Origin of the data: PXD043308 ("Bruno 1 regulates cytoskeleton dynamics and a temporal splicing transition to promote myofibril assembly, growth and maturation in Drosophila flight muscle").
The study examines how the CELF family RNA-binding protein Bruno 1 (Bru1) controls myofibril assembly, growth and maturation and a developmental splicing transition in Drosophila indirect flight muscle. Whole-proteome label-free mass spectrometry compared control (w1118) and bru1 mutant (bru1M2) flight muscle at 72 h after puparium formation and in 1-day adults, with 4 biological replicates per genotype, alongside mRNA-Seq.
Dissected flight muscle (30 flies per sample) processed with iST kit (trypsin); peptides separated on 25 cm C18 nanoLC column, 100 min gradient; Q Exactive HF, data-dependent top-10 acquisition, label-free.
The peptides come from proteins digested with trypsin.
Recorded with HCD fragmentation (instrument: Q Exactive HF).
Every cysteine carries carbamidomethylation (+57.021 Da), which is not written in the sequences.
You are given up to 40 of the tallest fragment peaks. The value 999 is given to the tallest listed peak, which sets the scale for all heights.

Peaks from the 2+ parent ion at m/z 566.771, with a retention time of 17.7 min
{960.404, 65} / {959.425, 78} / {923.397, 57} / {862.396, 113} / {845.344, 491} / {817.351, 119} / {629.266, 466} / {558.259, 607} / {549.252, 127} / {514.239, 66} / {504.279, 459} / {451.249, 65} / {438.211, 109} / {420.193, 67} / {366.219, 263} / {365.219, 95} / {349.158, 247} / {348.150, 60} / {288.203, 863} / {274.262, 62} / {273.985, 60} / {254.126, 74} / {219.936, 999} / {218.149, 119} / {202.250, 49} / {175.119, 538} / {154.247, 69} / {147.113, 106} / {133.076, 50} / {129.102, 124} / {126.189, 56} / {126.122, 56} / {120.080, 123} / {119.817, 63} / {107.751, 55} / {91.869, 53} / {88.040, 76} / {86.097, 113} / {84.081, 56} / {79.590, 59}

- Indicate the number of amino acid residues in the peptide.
  9 residues long.

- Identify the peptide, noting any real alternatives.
  NRNEDSELR, very strong

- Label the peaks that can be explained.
  175.119 [y1]; 288.203 [y2]; 504.279 [y4]; 862.396 [y7]; 514.239 [b4]; 629.266 [b5]; 845.344 [b7]; 254.126 [b2-NH3]; 817.351 [a7]; 558.259 [parent-NH3++]; 86.097 [imm(L/I)]; 88.040 [imm(D)]

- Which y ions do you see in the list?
  y1, y2, y4 and y7.

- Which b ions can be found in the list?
  b4, b5 and b7.

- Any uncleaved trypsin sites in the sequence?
  Number missed: 1, directly after R2.